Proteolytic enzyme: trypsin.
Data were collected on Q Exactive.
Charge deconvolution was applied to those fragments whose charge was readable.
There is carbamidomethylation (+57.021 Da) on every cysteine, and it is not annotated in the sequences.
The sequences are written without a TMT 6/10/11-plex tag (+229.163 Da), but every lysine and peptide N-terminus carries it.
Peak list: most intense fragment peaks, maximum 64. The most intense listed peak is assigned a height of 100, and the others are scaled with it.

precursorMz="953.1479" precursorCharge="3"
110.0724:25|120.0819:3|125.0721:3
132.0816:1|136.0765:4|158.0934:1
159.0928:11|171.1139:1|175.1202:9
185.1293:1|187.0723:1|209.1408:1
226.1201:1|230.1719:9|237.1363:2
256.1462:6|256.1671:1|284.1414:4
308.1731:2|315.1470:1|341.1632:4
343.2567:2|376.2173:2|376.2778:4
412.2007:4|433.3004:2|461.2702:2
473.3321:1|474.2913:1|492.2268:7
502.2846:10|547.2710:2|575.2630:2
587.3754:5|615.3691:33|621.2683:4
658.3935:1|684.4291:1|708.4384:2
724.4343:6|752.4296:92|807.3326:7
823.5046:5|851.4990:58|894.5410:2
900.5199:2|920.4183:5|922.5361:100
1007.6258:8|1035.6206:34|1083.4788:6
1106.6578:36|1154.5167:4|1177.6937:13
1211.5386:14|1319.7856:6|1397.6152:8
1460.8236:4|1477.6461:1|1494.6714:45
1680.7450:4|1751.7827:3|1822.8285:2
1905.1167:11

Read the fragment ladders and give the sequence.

Precursor m/z 953.1479 at 3+ works out to 2856.422 Da neutral mass.

The y ladder begins at 19.018 (water plus a proton) and is read from the C-terminus:
y1 175.1202: +156.1024 = R
y? 492.2268: +317.1066 = a gap that fits M + W (order open)
y? 621.2683: +129.0415 = E
y? 807.3326: +186.0643 = a gap that fits W, or A + D, or E + G (order open)
y? 920.4183: +113.0857 = L/I
y? 1083.4788: +163.0605 = Y
y? 1154.5167: +71.0379 = A
y? 1211.5386: +57.0219 = G
y? 1397.6152: +186.0766 = W
y? 1494.6714: +97.0562 = P
y? 1680.7450: +186.0736 = W
y? 1751.7827: +71.0377 = A
y? 1822.8285: +71.0458 = A
How far from the last y ion to MH+? 1034.60 = a gap that this step does not resolve

The b series goes from the N-terminus, and its starting value is a proton (1.007):
b? 502.2846: +501.2773 = a gap that this step does not resolve
b? 615.3691: +113.0845 = L/I
b? 752.4296: +137.0605 = H
b? 851.4990: +99.0694 = V
b? 922.5361: +71.0371 = A
b? 1035.6206: +113.0845 = L/I
b? 1106.6578: +71.0372 = A
b? 1177.6937: +71.0359 = A
b? 1460.8236: +283.1299 = a gap that fits P + W (order open)

Sequence with mass gaps: (501.2773 Da)LHVALAAWPWGAYL(186.0643 Da)E(317.1066 Da)R. Read L as L or I.

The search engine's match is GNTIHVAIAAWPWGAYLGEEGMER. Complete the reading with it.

501.2773 Da is [+229.1629]-GNT, whose residues add up to 501.275.
186.0643 Da is GE, whose residues add up to 186.064.
317.1066 Da is GME, whose residues add up to 317.105.
Total: 2856.422 Da calculated, 2856.422 Da from the precursor.

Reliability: firm, 99%
Interpreted peaks:
- 922.5361: b7
- 752.4296: b5
- 851.4990: b6
- 1494.6714: y13
- 1106.6578: b9
- 1035.6206: b8
- 615.3691: b4
- 110.0724: imm(H)
- 1211.5386: y11
- 1177.6937: b10
- 159.0928: imm(W)
- 502.2846: b3
- 175.1202: y1
- 230.1719: tag ion
- 1007.6258: a8
- 1397.6152: y12
- 807.3326: y7
- 492.2268: y4
- 256.1462: internal-WP-CO
- 1083.4788: y9
- 724.4343: a5
- 823.5046: a6
- 920.4183: y8
- 587.3754: a4
- 1680.7450: y14
- 341.1632: internal-PWG
- 284.1414: internal-WP
- 412.2007: internal-PWGA
- 136.0765: imm(Y)
- 621.2683: y5
- 1460.8236: b12
- 1154.5167: y10
- 1751.7827: y15
- 894.5410: a7
- 237.1363: internal-HV
- 575.2630: internal-PWGAY
- 1822.8285: y16
- 308.1731: internal-HVA
- 315.1470: internal-WGA
- 474.2913: a3
- 185.1293: internal-AI
- 187.0723: internal-GE
- 171.1139: internal-VA
- 158.0934: y1-NH3
- 1477.6461: y13-NH3
- 209.1408: internal-HV-CO
- 256.1671: internal-AIA